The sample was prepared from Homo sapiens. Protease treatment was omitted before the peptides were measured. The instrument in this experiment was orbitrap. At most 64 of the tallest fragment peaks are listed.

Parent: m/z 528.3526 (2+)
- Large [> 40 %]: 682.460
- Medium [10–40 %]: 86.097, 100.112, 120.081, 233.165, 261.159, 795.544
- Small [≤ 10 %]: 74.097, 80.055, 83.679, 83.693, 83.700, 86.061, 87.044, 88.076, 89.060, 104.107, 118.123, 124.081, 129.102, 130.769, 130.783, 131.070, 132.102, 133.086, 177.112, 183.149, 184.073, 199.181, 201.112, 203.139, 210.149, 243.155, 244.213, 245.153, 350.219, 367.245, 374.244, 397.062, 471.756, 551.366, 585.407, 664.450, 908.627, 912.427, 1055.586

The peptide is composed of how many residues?
The peptide has 9 residues.

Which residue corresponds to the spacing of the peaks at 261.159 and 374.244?
gap=113.085; residue=leucine or isoleucine (L/I); residue mass=113.084

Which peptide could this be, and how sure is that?
FLLPLRIAL
Confidence: 99%
Also possible: none

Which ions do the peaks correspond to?
mz,ion
682.460,y_6
261.159,b_2
795.544,y_7
233.165,a_2
86.097,imm L/I
120.081,imm F
585.407,y_5
203.139,y_2
908.627,y_8
132.102,y_1
551.366,internal PLRIA
367.245,internal PLR
374.244,b_3

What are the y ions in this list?
y1, y2, y5, y6, y7 and y8.

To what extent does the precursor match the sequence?
Calculation gives m/z 528.3524, hence an error of +0.3 ppm.